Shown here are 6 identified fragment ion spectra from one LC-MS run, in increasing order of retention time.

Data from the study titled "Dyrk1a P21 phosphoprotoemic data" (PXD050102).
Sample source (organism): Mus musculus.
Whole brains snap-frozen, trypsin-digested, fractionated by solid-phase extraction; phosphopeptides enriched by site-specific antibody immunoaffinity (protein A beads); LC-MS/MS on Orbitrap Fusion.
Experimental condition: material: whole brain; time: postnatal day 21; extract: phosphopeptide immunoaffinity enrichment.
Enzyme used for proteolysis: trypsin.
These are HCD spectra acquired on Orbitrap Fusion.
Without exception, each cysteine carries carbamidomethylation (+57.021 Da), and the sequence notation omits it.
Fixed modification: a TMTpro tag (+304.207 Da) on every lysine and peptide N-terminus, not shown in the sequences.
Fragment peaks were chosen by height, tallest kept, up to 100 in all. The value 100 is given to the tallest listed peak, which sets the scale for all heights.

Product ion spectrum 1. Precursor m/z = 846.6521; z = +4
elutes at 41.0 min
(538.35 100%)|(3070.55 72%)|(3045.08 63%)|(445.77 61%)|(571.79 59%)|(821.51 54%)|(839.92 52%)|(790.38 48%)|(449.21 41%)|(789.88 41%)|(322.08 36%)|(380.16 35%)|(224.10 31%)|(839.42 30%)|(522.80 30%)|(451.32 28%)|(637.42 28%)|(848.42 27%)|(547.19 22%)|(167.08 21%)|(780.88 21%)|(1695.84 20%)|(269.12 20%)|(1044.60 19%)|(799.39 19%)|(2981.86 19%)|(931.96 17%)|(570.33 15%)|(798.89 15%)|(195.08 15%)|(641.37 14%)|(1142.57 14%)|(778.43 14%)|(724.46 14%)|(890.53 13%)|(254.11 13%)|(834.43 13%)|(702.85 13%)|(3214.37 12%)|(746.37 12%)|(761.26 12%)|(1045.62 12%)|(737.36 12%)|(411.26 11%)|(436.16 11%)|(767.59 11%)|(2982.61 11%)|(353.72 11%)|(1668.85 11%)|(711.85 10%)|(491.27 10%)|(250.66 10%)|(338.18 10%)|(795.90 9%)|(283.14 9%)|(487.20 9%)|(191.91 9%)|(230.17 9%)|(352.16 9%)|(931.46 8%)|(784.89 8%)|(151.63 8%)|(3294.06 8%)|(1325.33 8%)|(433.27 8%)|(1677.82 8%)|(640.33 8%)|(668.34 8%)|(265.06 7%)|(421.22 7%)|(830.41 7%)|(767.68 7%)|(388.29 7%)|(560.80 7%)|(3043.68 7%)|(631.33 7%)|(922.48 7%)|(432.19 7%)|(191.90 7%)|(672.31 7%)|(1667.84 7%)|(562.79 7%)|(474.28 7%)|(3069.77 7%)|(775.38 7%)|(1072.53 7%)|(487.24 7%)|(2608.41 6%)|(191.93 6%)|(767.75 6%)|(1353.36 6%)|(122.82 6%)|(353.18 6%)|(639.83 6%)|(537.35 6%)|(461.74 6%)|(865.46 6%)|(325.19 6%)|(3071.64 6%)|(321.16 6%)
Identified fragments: 451.32 y1 +K, 538.35 y2 +S, 637.42 y3 +V, 724.46 y4 +S, 821.51 y5 +P, 411.26 y5(2+), 1142.57 y8 +PGS[Phospho], 571.79 y8(2+), 433.27 b2 +GA, 570.33 b3 +H, 641.37 b4 +A, 778.43 b5 +H, 865.46 b6 +S, 922.48 b7 +G, 461.74 b7(2+), 560.80 b9(2+) +PT, 639.83 b11(2+) +SA, 668.34 b12(2+) +G, 711.85 b13(2+) +S, 798.89 b15(2+) +SS, 1695.84 b16 +V, 848.42 b16(2+), 353.72 y4-H2O(2+), 890.53 y6-H3PO4, 445.77 y6-H3PO4(2+), 474.28 y7-H3PO4(2+), 1044.60 y8-H3PO4, 522.80 y8-H3PO4(2+), 562.79 y8-H2O(2+), 795.90 y13-H3PO4(2+), 702.85 b13-H2O(2+), 746.37 b14-H2O(2+), 789.88 b15-H2O(2+), 1677.82 b16-H2O, 839.42 b16-H2O(2+), 931.46 b18-H3PO4(2+), 1072.53 b21-H3PO4(2+), 1667.84 a16, 265.06 int PS[Phospho], 283.14 int PGQ, 322.08 int S[Phospho]PG, 547.19 int PS[Phospho]PGQ, 640.33 b11(2+) iso1, 790.38 b15-H2O(2+) iso1, 799.39 b15(2+) iso1, 839.92 b16-H2O(2+) iso1, 931.96 b18-H3PO4(2+) iso1, 1668.85 a16 iso1
First choice: GAHAHSGPTSAGSSSVPS[Phospho]PGQPGS[Phospho]PSVSK (high, 90%)
Formula: C124[13C]14H223N37[15N]4O53P2 | Protein match: Protein piccolo (Pclo, Q9QYX7) | Neutral mass: 3382.579 Da

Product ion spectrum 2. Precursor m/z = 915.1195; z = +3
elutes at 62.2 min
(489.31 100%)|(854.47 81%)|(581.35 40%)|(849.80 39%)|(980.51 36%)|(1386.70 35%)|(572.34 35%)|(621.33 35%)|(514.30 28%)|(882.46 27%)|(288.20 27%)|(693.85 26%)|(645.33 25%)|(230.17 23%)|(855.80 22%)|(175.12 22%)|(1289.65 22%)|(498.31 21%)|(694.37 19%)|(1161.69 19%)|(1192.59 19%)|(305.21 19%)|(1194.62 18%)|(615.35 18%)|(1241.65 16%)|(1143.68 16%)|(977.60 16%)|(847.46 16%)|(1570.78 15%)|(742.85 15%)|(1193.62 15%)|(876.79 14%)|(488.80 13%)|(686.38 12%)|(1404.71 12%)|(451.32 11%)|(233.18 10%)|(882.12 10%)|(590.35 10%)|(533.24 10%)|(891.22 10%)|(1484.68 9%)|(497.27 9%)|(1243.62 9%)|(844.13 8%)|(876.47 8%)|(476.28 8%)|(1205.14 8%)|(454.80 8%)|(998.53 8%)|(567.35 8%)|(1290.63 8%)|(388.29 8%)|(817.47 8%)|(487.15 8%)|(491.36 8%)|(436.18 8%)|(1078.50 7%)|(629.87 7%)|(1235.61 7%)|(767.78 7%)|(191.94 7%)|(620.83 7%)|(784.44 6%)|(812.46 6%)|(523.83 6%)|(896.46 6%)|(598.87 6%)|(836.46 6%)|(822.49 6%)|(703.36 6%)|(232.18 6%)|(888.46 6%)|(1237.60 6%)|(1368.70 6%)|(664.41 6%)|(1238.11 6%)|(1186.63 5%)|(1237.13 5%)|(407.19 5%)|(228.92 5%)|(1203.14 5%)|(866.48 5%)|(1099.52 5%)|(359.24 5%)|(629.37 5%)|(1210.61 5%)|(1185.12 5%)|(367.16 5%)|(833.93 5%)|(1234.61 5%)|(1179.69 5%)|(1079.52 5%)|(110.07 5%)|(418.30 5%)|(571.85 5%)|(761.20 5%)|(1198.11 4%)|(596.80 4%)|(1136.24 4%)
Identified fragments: 175.12 y1 +R, 288.20 y2 +I, 514.30 y4 +PE, 615.35 y5 +T, 686.38 y6 +A, 854.47 y8 +PA, 1078.50 y10 +GS[Phospho], 1484.68 y14, 742.85 y14(2+), 476.28 b2 +GN, 454.80 b3(2+) +K, 497.27 y4-NH3, 836.46 y8-H2O, 980.51 y10-H3PO4, 1192.59 y12-H3PO4, 596.80 y12-H3PO4(2+), 1289.65 y13-H3PO4, 645.33 y13-H3PO4(2+), 1386.70 y14-H3PO4, 693.85 y14-H3PO4(2+), 1570.78 y16-H3PO4, 977.60 b4-H3PO4, 489.31 b4-H3PO4(2+), 1161.69 b6-H3PO4, 1241.65 b6-H2O, 581.35 b6-H3PO4(2+), 621.33 b6-H2O(2+), 629.87 b7-H3PO4(2+), 784.44 b10-H3PO4(2+), 896.46 b12-H3PO4(2+), 882.46 parent-H3PO4(3+), 367.16 int PPDG, 407.19 int PPPD, 305.21 intact tag
First choice: GNKS[Phospho]PSPPPDGS[Phospho]PAATPEIR (high, 90%) / GNKSPS[Phospho]PPPDGS[Phospho]PAATPEIR (very low, 5%)
Formula: C100[13C]14H187N27[15N]4O42P2 | Protein match: Myc box-dependent-interacting protein 1 (Bin1, O08539) | Neutral mass: 2742.337 Da

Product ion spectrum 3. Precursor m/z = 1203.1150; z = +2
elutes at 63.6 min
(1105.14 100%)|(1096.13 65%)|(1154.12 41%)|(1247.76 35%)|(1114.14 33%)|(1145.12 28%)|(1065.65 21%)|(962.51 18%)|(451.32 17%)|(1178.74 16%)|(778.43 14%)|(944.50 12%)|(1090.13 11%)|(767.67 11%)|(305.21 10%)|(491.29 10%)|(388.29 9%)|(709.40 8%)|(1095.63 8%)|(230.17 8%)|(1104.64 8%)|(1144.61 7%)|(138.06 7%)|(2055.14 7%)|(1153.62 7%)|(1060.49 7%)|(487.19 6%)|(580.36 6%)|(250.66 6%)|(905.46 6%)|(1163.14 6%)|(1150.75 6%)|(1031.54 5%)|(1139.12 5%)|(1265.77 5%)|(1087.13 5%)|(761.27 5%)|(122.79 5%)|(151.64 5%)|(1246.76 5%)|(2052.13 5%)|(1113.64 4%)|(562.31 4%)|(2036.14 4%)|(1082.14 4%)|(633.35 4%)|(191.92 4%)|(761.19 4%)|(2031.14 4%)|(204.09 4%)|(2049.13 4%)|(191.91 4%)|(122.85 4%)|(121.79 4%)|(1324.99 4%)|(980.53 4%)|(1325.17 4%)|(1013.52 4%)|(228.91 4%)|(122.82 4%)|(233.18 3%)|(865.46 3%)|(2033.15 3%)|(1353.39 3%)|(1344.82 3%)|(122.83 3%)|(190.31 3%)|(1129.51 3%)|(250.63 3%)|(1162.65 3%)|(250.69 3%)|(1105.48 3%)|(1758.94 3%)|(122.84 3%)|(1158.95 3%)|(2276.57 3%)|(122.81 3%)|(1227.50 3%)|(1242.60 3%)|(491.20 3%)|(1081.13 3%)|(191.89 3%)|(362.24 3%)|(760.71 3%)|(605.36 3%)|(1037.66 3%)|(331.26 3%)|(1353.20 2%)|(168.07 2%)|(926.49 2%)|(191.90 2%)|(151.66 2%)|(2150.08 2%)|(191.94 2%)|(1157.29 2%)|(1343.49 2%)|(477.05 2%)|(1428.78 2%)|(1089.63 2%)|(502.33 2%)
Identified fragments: 451.32 y1 +K, 580.36 y2 +E, 709.40 y3 +E, 1060.49 y6 +PSS[Phospho], 1227.50 y7 +S[Phospho], 362.24 b1 +G, 562.31 b3 +EA, 633.35 b4 +A, 1065.65 b5 +K, 1178.74 b6 +L, 778.43 y4-H3PO4, 865.46 y5-H3PO4, 962.51 y6-H3PO4, 1129.51 y7-H3PO4, 1242.60 y8-H3PO4, 1247.76 b7-H3PO4, 1344.82 b8-H3PO4, 605.36 a4, 1037.66 a5, 1150.75 a6, 1154.12 parent-H3PO4(2+), 305.21 intact tag
First choice: GEAAKLS[Phospho]PSS[Phospho]EEK (high, 90%) / GEAAKLS[Phospho]PS[Phospho]SEEK (very low, 10%)
Formula: C79[13C]21H170N18[15N]6O38P2 | Protein match: DnaJ homolog subfamily B member 2 (Dnajb2, Q9QYI5) | Neutral mass: 2404.215 Da

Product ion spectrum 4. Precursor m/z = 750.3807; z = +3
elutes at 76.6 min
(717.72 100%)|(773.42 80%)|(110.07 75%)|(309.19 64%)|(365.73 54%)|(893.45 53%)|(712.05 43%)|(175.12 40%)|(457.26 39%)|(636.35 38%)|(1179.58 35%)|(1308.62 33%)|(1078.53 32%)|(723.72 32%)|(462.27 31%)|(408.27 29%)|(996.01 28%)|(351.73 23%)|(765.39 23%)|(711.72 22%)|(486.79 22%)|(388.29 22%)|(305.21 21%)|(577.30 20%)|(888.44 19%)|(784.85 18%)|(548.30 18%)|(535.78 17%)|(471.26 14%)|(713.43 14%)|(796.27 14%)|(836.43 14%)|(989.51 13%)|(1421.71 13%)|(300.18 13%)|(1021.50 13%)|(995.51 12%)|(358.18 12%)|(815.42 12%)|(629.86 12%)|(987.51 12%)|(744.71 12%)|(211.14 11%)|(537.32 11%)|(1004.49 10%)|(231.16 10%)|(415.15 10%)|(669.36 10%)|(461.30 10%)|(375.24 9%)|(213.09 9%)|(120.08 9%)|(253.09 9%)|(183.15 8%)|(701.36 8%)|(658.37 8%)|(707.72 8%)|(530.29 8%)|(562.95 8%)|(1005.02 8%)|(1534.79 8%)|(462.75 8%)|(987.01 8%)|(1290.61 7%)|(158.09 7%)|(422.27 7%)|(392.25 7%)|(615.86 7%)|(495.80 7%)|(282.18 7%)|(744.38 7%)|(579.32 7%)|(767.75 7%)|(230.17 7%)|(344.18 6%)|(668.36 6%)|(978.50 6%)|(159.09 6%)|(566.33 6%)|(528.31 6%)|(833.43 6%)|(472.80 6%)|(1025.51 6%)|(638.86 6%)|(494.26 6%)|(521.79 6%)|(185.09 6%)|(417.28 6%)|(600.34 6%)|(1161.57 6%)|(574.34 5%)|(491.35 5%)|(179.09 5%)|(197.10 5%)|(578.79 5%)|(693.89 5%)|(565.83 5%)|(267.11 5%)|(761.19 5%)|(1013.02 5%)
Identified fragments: 175.12 y1 +R, 375.24 y3 +SL, 579.32 y5 +GF, 636.35 y6 +G, 765.39 y7 +E, 836.43 y8 +A, 893.45 y9 +G, 1021.50 y10 +Q, 1078.53 y11 +G, 1179.58 y12 +T, 1308.62 y13 +E, 1421.71 y14 +I, 1534.79 y15 +L, 231.16 b1(2+) +R, 358.18 b3(2+) +SS[Phospho], 471.26 b5(2+) +LI, 535.78 b6(2+) +E, 158.09 y1-NH3, 1161.57 y12-H2O, 1290.61 y13-H2O, 309.19 b3-H3PO4(2+), 365.73 b4-H3PO4(2+), 422.27 b5-H3PO4(2+), 462.75 b5-NH3(2+), 486.79 b6-H3PO4(2+), 537.32 b7-H3PO4(2+), 577.30 b7-H2O(2+), 565.83 b8-H3PO4(2+), 629.86 b9-H3PO4(2+), 658.37 b10-H3PO4(2+), 693.89 b11-H3PO4(2+), 815.42 b14-H3PO4(2+), 717.72 parent-H3PO4(3+), 744.38 parent-H2O(3+), 744.71 parent-NH3(3+), 344.18 int IET, 457.26 int LIET, 120.08 immonium F, 305.21 intact tag, 566.33 b8-H3PO4(2+) iso1
First choice: RSS[Phospho]LIETGQGAEGGFSLR (high, 85%) / RS[Phospho]SLIETGQGAEGGFSLR (very low, 10%)
Formula: C86[13C]7H155N26[15N]2O34P | Protein match: Regulator of G-protein signaling 3 (Rgs3, Q9DC04) | Neutral mass: 2248.120 Da

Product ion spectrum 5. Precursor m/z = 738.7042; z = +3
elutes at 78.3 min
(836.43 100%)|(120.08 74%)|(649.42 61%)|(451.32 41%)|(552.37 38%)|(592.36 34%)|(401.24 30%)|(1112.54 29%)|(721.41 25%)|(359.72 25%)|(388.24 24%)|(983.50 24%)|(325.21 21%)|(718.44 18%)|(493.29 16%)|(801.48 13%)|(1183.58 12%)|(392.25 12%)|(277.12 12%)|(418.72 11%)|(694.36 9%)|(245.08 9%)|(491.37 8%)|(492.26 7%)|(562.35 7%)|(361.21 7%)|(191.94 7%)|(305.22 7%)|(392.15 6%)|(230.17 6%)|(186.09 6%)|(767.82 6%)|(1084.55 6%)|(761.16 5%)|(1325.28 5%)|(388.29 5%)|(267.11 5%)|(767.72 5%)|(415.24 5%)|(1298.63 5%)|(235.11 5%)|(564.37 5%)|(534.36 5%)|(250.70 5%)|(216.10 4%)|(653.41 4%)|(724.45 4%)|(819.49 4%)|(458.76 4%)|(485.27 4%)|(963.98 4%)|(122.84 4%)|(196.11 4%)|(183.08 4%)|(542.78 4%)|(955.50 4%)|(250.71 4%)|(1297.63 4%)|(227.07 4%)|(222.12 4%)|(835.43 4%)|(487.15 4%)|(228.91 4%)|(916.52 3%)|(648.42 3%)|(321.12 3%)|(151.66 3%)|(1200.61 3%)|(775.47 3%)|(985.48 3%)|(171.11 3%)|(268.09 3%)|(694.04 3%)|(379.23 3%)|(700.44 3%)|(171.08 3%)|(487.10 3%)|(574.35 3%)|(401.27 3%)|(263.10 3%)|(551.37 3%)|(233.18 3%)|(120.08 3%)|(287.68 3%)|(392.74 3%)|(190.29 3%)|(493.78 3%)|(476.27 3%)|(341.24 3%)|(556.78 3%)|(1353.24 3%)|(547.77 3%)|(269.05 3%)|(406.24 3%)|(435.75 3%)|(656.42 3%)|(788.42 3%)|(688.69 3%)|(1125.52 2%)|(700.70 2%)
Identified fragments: 451.32 y1 +K, 552.37 y2 +T, 649.42 y3 +P, 325.21 y3(2+), 392.25 b1 +S, 493.29 b2 +T, 592.36 b3 +V, 721.41 b4 +E, 836.43 b5 +D, 983.50 b6 +F, 1112.54 b7 +E, 1183.58 b8 +A, 1297.63 b9 +N, 534.36 y2-H2O, 718.44 y4-H3PO4, 359.72 y4-H3PO4(2+), 819.49 y5-H3PO4, 574.35 b3-H2O, 564.37 a3, 955.50 a6, 1084.55 a7, 186.09 int AN, 216.10 int NT, 227.07 int ED-H2O, 235.11 int DF-CO, 245.08 int ED, 263.10 int DF, 269.05 int TS[Phospho], 277.12 int FE, 392.15 int EDF, 120.08 immonium F, 305.22 intact tag, 1298.63 b9 iso1
First choice: STVEDFEANTS[Phospho]PTK (very high, 99%)
Formula: C80[13C]14H151N18[15N]4O36P | Protein match: Protein FAM171B (Fam171b, Q14CH0) | Neutral mass: 2213.091 Da

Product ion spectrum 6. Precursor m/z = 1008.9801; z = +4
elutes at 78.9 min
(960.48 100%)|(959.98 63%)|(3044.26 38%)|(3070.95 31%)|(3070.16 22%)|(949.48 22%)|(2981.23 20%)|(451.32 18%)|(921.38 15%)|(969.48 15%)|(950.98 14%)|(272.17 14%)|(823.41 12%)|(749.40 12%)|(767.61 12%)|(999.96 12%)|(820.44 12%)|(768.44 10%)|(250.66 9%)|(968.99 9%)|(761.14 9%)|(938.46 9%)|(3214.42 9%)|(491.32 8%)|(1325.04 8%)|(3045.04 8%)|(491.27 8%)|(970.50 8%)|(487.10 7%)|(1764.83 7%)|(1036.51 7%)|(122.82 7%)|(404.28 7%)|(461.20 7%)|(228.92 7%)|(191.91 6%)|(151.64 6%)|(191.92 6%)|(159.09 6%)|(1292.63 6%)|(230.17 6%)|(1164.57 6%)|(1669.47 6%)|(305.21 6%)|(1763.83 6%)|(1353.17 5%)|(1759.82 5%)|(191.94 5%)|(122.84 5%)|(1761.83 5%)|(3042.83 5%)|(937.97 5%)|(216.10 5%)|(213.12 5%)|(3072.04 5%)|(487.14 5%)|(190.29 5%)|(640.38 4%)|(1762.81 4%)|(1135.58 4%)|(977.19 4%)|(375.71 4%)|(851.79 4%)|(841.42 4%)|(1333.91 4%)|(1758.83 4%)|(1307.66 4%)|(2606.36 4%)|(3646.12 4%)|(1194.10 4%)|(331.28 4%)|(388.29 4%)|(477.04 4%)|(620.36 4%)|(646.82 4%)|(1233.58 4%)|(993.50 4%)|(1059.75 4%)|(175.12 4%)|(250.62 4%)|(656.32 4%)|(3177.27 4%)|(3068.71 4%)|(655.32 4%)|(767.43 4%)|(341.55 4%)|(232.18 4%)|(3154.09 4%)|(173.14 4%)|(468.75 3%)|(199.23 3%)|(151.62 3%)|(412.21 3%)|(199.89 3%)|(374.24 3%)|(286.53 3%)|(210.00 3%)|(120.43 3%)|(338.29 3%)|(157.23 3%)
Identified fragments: 175.12 y1 +R, 272.17 y2 +P, 921.38 y8, 461.20 y8(2+), 404.28 b1 +V, 491.32 b2 +S, 620.36 b3 +E, 749.40 b4 +E, 820.44 b5 +A, 949.48 b6 +E, 1036.51 b7 +S, 1164.57 b8 +Q, 1292.63 b9 +Q, 655.32 y6-H3PO4, 823.41 y8-H3PO4, 412.21 y8-H3PO4(2+), 468.75 y9-H3PO4(2+), 159.09 immonium W, 305.21 intact tag
First choice: VSEEAESQQWDTSKGDQVSQNGLPAEQGS[Phospho]PR (very high, 99%)
Formula: C153[13C]14H265N44[15N]4O65P | Protein match: Spectrin beta chain, non-erythrocytic 1 (Sptbn1, Q62261) | Neutral mass: 4031.891 Da